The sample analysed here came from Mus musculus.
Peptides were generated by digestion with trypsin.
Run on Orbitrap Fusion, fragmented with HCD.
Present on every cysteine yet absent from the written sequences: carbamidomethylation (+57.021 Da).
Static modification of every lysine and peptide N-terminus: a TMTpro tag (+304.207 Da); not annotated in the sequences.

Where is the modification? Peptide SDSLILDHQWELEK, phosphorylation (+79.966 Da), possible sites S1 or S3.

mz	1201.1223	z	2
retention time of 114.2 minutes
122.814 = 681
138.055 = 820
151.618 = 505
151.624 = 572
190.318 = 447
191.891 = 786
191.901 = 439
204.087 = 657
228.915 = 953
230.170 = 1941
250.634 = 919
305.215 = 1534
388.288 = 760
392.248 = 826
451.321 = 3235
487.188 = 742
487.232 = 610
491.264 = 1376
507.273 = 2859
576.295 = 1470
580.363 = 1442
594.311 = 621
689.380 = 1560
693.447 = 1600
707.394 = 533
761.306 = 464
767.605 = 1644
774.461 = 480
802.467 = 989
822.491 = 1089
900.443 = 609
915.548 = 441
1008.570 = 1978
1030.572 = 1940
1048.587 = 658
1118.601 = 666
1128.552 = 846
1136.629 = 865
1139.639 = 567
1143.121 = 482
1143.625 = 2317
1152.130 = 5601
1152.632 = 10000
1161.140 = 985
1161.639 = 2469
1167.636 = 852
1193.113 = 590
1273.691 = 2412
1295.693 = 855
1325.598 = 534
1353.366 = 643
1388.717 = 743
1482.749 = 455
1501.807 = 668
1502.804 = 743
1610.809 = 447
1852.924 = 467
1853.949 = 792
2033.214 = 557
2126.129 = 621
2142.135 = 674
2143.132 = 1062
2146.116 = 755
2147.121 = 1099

The modification is assigned to S3: SDS[Phospho]LILDHQWELEK. b1 at 392.248 and b2 at 507.273 can be matched with the modification on S3, but not with it on S1.

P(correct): 99%
Assignments:
- 305.215: whole tag
- 392.248: b1
- 451.321: y1
- 507.273: b2
- 576.295: b3-98
- 580.363: y2
- 689.380: b4-98
- 693.447: y3
- 802.467: b5-98
- 822.491: y4
- 900.443: b5
- 915.548: b6-98
- 1008.570: y5
- 1030.572: b7-98
- 1128.552: b7
- 1136.629: y6
- 1152.130: p-98^2+
- 1152.632: p-98^2+ isotope
- 1167.636: b8-98
- 1273.691: y7
- 1295.693: b9-98
- 1388.717: y8
- 1501.807: y9
- 1502.804: y9 isotope
- 1610.809: b11-98